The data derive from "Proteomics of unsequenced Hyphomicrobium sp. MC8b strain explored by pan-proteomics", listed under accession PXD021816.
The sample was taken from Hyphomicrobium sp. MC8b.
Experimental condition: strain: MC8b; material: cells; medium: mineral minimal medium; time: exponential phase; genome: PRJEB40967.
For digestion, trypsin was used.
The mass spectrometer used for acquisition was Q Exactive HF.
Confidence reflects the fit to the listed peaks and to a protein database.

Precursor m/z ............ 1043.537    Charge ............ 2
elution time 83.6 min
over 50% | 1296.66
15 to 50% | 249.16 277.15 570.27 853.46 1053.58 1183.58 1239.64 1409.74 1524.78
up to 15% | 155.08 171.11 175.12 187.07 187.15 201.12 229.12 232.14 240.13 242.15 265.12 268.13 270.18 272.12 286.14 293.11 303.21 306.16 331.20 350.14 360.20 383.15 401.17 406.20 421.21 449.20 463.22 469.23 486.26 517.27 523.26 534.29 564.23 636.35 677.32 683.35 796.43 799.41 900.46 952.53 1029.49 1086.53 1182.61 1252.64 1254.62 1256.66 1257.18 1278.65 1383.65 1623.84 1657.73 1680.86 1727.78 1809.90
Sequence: LYEGVDIGGETVGLITYMR, probability 90%
PTMs: none
Formula: C93H148N22O30S
Bond coverage: 17 of 18
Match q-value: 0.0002
Measured neutral mass: 2085.059 Da
Annotation: 171.11: int(IG), 175.12: y1, 187.07: int(EG), 201.12: int(TV), 229.12: int(DI), 249.16: a2, 265.12: int(TY), 268.13: int(EGV-H2O), 270.18: int(VGL), 272.12: int(GVD), 277.15: b2, 286.14: int(EGV), 293.11: int(YE), 306.16: y2, 350.14: int(YEG), 401.17: int(EGVD), 406.20: b3, 449.20: int(YEGV), 463.22: b4, 469.23: y3, 570.27: y4, 677.32: b6, 683.35: y5, 796.43: y6, 853.46: y7, 952.53: y8, 1053.58: y9, 1182.61: y10, 1239.64: y11, 1278.65: y12-H2O, 1296.66: y12, 1409.74: y13, 1524.78: y14, 1623.84: y15, 1680.86: y16, 1809.90: y17